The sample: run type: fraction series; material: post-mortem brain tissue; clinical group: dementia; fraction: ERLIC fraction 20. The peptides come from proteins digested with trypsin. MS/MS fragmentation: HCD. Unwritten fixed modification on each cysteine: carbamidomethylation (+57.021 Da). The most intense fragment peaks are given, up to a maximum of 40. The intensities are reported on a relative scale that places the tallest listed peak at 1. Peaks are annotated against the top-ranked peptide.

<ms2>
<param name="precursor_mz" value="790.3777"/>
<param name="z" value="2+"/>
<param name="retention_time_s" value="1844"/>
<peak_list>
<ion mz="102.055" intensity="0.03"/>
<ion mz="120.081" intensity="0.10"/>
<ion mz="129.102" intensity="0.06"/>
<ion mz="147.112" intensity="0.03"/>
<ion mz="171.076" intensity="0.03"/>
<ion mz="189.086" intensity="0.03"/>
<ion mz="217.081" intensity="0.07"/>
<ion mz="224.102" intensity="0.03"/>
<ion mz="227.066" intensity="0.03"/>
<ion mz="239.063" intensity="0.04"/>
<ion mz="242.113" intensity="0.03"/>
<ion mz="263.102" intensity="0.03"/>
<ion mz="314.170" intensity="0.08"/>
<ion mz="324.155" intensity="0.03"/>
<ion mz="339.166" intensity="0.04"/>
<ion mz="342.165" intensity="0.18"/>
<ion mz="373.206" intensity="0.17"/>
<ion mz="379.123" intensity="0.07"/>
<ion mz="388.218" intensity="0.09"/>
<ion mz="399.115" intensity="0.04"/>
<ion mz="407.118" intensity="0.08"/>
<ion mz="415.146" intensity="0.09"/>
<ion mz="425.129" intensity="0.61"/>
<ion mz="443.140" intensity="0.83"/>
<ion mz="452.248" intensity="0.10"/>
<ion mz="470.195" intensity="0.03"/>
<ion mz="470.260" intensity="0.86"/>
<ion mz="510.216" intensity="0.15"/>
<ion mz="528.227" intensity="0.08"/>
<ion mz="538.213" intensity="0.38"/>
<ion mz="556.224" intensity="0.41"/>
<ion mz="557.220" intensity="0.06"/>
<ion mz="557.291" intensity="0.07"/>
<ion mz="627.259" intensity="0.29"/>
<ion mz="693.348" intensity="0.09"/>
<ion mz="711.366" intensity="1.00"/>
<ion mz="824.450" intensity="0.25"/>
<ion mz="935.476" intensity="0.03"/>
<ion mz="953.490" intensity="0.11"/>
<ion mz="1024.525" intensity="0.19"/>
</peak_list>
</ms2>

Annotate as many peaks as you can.
147.11 y1 +K, 373.21 y3 +PE, 470.26 y4 +P, 557.29 y5 +S, 711.37 y7 +PG, 824.45 y8 +L, 953.49 y9 +E, 1024.53 y10 +A, 227.07 b2 +[Gln->pyro-Glu]-QD, 443.14 b4 +DT, 556.22 b5 +L, 627.26 b6 +A, 129.10 y1-H2O, 452.25 y4-H2O, 935.48 y9-H2O, 425.13 b4-H2O, 538.21 b5-H2O, 415.15 a4, 528.23 a5, 189.09 DT-CO internal, 217.08 DT internal, 224.10 PGS-H2O internal, 242.11 PGS internal, 314.17 LAE internal, 324.16 PPE internal, 339.17 PGSP internal, 102.06 immonium E

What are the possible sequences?
[Gln->pyro-Glu]-QDDTLAELPGSPPEK
Reliability: 99%
Lower-ranked matches: none close

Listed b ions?
b2, b4, b5 and b6.